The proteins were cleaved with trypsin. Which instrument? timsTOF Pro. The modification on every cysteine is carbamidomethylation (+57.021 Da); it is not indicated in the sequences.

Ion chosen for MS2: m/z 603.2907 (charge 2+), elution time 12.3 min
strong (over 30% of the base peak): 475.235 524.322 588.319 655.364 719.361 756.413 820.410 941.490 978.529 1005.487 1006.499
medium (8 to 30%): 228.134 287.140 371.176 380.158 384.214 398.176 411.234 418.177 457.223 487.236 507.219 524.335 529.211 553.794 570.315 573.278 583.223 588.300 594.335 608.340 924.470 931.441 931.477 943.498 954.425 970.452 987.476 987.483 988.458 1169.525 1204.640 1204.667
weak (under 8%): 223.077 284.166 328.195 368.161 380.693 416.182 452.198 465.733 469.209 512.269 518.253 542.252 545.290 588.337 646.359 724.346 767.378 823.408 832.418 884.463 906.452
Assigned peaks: nothing assigned
Best hit: none found
Observed mass: 1204.567 Da